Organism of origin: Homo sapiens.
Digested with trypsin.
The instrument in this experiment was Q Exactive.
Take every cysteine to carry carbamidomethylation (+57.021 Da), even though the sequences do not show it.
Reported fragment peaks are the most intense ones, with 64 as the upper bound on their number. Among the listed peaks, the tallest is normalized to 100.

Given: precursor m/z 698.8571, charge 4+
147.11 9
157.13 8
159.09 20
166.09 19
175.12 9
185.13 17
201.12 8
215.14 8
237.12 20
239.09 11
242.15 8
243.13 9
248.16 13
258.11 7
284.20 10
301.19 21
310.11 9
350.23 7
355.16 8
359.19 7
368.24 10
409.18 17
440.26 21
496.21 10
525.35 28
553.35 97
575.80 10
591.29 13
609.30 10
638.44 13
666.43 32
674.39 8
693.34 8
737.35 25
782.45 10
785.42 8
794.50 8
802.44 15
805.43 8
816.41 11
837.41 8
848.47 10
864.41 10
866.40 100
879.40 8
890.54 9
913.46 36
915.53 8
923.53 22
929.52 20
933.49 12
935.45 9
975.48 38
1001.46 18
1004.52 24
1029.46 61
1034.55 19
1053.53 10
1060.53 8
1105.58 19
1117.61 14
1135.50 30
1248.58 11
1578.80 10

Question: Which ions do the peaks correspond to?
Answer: 553.35 [b5], 975.48 [y8], 666.43 [b6], 1135.50 [y9], 525.35 [a5], 923.53 [b8], 440.26 [b4], 638.44 [a6], 248.16 [y2], 1248.58 [y10], 147.11 [y1], 935.45 [y15^2+], 693.34 [y11^2+], 355.16 [internal PEQ], 794.50 [b7], 359.19 [y3-18]

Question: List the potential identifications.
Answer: SRPVIIQELENQHLCPEQMLETK
Est. probability: 99%

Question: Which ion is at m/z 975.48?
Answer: Peak m/z 975.48 -> y8: the last 8 residues (PEQMLETK), charge 1+.

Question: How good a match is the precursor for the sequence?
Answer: m/z calculated: 698.8572. Resulting error: -0.1 ppm.

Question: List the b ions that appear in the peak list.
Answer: b4, b5, b6, b7 and b8.

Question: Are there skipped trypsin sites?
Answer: No, none.